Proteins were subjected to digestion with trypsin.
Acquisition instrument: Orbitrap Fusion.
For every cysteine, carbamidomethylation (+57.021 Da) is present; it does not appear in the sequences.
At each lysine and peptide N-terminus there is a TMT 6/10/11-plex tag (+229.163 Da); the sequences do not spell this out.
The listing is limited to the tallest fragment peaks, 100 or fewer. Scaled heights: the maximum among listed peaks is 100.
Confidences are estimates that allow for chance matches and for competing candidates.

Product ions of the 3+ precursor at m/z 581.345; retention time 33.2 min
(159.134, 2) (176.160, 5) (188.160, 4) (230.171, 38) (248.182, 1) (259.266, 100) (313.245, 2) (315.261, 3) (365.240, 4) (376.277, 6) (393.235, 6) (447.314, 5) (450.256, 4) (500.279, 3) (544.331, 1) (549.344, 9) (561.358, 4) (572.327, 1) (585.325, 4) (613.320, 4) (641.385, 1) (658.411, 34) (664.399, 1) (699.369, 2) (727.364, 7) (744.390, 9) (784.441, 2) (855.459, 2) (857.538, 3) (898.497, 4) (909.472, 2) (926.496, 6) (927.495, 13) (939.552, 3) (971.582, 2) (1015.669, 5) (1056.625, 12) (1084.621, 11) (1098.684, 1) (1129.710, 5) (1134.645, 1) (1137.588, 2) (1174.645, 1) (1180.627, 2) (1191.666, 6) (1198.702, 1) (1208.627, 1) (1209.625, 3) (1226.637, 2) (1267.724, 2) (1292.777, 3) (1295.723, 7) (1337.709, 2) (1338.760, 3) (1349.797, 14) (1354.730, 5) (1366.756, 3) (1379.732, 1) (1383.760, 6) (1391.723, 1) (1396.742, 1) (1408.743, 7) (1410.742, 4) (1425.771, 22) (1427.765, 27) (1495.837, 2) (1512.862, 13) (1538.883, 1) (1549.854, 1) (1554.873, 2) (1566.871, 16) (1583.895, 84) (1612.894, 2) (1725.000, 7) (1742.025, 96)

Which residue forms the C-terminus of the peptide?
Lysine, i.e. K.

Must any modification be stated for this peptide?
Modifications to report: none.

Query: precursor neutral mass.
A neutral mass of 1741.013 Da follows from (m/z − 1.00728) × 3.

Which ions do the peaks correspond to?
m/z 376.277: y1 +K
m/z 447.314: y2 +A
m/z 561.358: y3 +N
m/z 658.411: y4 +P
m/z 1015.669: y5 +K
m/z 1129.710: y6 +N
m/z 1292.777: y7 +Y
m/z 1349.797: y8 +G
m/z 393.235: b1 +Y
m/z 450.256: b2 +G
m/z 613.320: b3 +Y
m/z 727.364: b4 +N
m/z 1084.621: b5 +K
m/z 1295.723: b7 +PN
m/z 1366.756: b8 +A
m/z 544.331: y3-NH3
m/z 641.385: y4-NH3
m/z 365.240: a1
m/z 585.325: a3
m/z 699.369: a4
m/z 1056.625: a5
m/z 1267.724: a7
m/z 1338.760: a8
m/z 1742.025: prec
m/z 230.171: cleaved tag

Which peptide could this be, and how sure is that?
YGYNKPNAK
Match confidence: secure, 99%
Lower-ranked matches: none

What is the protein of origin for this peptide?
Queuine tRNA-ribosyltransferase (tgt, O32053), residues 371 to 379.

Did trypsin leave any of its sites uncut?
None.

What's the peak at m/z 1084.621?
The peak at m/z 1084.621 comes from b5, that is, the first 5 residues (YGYNK), charge 1+.

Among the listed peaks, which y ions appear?
y1, y2, y3, y4, y5, y6, y7 and y8.